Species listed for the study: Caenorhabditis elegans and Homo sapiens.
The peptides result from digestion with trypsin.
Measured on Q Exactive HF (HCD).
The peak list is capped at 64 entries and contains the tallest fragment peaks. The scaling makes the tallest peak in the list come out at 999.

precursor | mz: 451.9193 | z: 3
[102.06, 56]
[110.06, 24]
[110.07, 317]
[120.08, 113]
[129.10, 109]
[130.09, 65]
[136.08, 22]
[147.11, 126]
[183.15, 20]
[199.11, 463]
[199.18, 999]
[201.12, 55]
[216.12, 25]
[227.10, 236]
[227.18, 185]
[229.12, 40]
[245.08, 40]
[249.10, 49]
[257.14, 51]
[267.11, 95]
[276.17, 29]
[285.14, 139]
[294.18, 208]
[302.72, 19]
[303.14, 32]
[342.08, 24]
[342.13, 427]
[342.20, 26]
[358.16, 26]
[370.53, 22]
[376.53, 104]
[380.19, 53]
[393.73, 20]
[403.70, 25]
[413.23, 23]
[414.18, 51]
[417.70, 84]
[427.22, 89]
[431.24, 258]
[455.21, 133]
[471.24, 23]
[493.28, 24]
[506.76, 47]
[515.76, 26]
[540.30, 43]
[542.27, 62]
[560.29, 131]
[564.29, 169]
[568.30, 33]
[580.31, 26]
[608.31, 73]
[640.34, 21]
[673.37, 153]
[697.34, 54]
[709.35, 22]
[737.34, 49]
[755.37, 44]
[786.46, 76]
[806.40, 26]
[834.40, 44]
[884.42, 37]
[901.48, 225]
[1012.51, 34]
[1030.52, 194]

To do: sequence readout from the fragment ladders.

The precursor sits at m/z 451.9193 with charge 3+, so the neutral mass is 1352.736 Da.

From a start of water plus a proton (19.018), the y ions read from the C-terminal end:
y1 147.11: +128.09 = K
y2 294.18: +147.07 = F
y3 431.24: +137.06 = H
y4 560.29: +129.05 = E
y5 673.37: +113.08 = L/I
y6 786.46: +113.09 = L/I
y7 901.48: +115.02 = D
y8 1030.52: +129.04 = E
Final y -> MH+: 323.22 = a gap (residues unknown)

The b ions, taken from the N-terminus, build up from a proton (1.007):
b2 227.18: +226.17 = perhaps L/I + L/I
b? 568.30: +341.12 = a gap (residues unknown)

Joining the ladders at b 227.18 and y 1030.52: 97.05 = P

Reading, N- to C-terminus: [226.17 Da]PEDLLEHFK (unresolved stretches are given as masses). I and L are not distinguished.

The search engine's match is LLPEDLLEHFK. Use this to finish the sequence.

The gap of 226.17 is LL, calculated 226.168.
Its calculated mass is 1352.734 Da, and the precursor gives 1352.736.

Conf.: 0.99
What each peak is:
147.11	y1
294.18	y2
431.24	y3
216.12	y3++
560.29	y4
673.37	y5
786.46	y6
393.73	y6++
901.48	y7
1030.52	y8
515.76	y8++
564.29	y9++
376.53	y9+++
227.18	b2
568.30	b5
129.10	y1-H2O
130.09	y1-NH3
276.17	y2-H2O
413.23	y3-H2O
542.27	y4-H2O
1012.51	y8-H2O
506.76	y8-H2O++
199.18	a2
540.30	a5
199.11	int(PE-CO)
201.12	int(DL-CO)
227.10	int(PE)
229.12	int(DL)
245.08	int(ED)
249.10	int(EH-H2O)
257.14	int(HF-CO)
267.11	int(EH)
285.14	int(HF)
342.13	int(PED)
342.20	int(DLL)
358.16	int(EDL)
380.19	int(LEH)
414.18	int(EHF)
455.21	int(LPED)
471.24	int(EDLL)
493.28	int(LLEH)
697.34	int(PEDLLE)
102.06	Imm-E
110.07	Imm-H
120.08	Imm-F